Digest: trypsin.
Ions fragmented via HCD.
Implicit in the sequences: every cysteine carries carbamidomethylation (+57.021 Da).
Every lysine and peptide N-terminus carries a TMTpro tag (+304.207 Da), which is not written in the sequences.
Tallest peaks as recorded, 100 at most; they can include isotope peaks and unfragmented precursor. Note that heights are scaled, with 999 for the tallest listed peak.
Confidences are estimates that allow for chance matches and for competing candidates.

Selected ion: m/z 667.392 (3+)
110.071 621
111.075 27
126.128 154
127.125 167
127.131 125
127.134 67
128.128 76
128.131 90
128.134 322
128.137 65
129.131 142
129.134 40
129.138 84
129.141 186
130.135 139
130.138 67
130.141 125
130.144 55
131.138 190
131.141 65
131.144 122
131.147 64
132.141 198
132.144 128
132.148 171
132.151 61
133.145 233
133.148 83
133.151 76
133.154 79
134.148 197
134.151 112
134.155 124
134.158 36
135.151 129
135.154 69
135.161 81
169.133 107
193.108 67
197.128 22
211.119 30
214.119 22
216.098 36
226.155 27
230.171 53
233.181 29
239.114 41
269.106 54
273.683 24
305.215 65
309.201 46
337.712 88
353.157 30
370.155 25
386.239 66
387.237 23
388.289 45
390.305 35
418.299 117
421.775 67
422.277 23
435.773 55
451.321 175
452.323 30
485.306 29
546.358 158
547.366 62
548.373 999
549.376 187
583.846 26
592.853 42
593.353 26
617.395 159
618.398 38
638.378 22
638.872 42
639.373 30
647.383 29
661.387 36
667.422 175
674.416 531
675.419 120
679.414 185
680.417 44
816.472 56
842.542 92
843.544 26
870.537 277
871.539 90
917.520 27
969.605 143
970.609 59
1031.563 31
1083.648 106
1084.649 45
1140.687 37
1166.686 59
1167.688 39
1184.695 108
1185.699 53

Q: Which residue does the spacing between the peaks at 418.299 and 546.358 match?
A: Subtraction gives 128.059, which matches the residue mass of glutamine (Q) (128.059).

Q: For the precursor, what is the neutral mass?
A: 1999.154 Da, from (m/z − 1.00728) × 3.

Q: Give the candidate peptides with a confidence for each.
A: LQAGPVVNTHMPK (confidence 0.99)

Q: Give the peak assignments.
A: Imm-H at 110.071 | Imm-H+i at 111.075 | reporter at 126.128 | reporter at 127.125 | reporter at 127.131 | reporter at 127.134 | reporter at 128.128 | reporter at 128.131 | reporter at 128.134 | reporter at 128.137 | reporter at 129.131 | reporter at 129.134 | reporter at 129.138 | reporter at 129.141 | reporter at 130.135 | reporter at 130.138 | reporter at 130.141 | reporter at 130.144 | reporter at 131.138 | reporter at 131.141 | reporter at 131.144 | reporter at 131.147 | reporter at 132.141 | reporter at 132.144 | reporter at 132.148 | reporter at 132.151 | reporter at 133.145 | reporter at 133.148 | reporter at 133.151 | reporter at 133.154 | reporter at 134.148 | reporter at 134.151 | reporter at 134.155 | reporter at 134.158 | reporter at 135.151 | reporter at 135.154 | reporter at 135.161 | int PV-28 at 169.133 | int PV at 197.128 | int TH-28 at 211.119 | int VN at 214.119 | int NT at 216.098 | int TH at 239.114 | int HM at 269.106 | cleaved tag at 305.215 | int NTH at 353.157 | int THM at 370.155 | a(1) at 390.305 | b(1) at 418.299 | y(1) at 451.321 | y(1)+i at 452.323 | b(2) at 546.358 | b(2)+i at 547.366 | y(2) at 548.373 | y(2)+i at 549.376 | b(3) at 617.395 | b(3)+i at 618.398 | b(10)^2 at 661.387 | b(4) at 674.416 | b(4)+i at 675.419 | y(3) at 679.414 | y(3)+i at 680.417 | y(4) at 816.472 | a(6) at 842.542 | a(6)+i at 843.544 | b(6) at 870.537 | b(6)+i at 871.539 | y(5) at 917.520 | b(7) at 969.605 | b(7)+i at 970.609 | y(6) at 1031.563 | b(8) at 1083.648 | b(8)+i at 1084.649 | b(9)-18 at 1166.686 | b(9)-18+i at 1167.688 | b(9) at 1184.695 | b(9)+i at 1185.699

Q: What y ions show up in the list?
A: y1, y2, y3, y4, y5 and y6.

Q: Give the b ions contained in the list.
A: b1, b2, b3, b4, b6, b7, b8, b9 and b10.